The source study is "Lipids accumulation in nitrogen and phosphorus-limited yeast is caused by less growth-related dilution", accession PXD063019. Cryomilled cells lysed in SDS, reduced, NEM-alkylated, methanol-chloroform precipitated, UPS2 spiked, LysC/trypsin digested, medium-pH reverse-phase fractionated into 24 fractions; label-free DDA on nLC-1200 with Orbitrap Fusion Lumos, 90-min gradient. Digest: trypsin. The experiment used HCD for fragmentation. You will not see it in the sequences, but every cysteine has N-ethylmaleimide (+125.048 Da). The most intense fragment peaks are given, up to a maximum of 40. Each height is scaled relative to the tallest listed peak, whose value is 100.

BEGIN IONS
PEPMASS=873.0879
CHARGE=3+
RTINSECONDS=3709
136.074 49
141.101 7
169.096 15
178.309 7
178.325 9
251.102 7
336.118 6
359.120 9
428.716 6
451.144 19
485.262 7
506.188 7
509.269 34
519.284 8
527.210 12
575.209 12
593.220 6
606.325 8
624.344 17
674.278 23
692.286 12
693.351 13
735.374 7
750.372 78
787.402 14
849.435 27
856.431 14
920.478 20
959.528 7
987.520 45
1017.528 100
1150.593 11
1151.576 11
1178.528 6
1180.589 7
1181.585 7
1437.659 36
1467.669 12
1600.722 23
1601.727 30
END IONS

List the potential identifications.
RAAPIDYSIYGDDYPAVGSSSSLGR, 99%

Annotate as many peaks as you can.
y5 = 519.284; y6 = 606.325; y7 = 693.351; y8 = 750.372; y9 = 849.435; y10 = 920.478; y11 = 1017.528; y11^2 = 509.269; y12 = 1180.589; y15 = 1467.669; b6 = 624.344; b7 = 787.402; b9 = 987.520; b10 = 1150.593; b13 = 1437.659; b14 = 1600.722; b8-H2O = 856.431; b8-H2O^2 = 428.716; b9-H2O^2 = 485.262; a9 = 959.528; AP-CO internal = 141.101; AP internal = 169.096; YS internal = 251.102; YGD internal = 336.118; YGDD internal = 451.144; Y immonium = 136.074; y12 isotope = 1181.585; b14 isotope = 1601.727

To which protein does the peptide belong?
Chromatin modification-related protein (FGENESH: predicted gene_14.53, A0A0K3CPL6, Rhodotorula toruloides), residues 214 to 238.

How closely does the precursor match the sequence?
The mass error is -1.4 ppm, as the calculated m/z is 873.0891.

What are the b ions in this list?
b6, b7, b9, b10, b13 and b14.